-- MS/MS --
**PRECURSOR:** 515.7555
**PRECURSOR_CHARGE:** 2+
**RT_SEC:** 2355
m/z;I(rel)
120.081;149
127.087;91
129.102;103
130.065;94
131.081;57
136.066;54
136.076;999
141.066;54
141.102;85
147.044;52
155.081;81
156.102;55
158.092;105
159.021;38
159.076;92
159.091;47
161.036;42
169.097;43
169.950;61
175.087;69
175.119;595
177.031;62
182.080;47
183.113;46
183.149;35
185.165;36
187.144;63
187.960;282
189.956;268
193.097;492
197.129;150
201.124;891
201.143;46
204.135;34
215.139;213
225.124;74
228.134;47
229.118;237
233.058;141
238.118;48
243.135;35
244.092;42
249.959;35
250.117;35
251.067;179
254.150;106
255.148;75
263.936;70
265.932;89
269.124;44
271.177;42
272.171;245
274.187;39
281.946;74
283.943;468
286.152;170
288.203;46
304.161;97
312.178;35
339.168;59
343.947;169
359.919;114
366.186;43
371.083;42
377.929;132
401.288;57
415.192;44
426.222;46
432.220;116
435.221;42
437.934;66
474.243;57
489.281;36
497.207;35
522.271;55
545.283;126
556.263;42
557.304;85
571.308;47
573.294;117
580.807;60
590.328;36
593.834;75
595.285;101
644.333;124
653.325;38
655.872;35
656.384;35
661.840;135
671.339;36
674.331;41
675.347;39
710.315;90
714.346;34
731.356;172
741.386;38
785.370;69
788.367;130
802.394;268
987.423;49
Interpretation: DIASAFNHR (99%)
Elemental formula: C44H67N15O14
Error: -2.7 ppm
Intensity explained: 26%
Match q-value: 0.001
Protein: Tryptophan--tRNA ligase (trpS, A0A918UJW0)
Protein's organism: Echinicola pacifica
Stretches of unproven order: D1-I2
Peaks accounted for: 175.119 -> y1, 312.178 -> y2, 426.222 -> y3, 573.294 -> y4, 644.333 -> y5, 731.356 -> y6, 366.186 -> y6^2, 802.394 -> y7, 229.118 -> b2, 158.092 -> y1-NH3, 556.263 -> y4-NH3, 785.370 -> y7-NH3, 201.124 -> a2, 120.081 -> immonium F

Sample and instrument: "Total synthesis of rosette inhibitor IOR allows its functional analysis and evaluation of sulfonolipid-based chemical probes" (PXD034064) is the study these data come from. Protein digestion was performed with trypsin.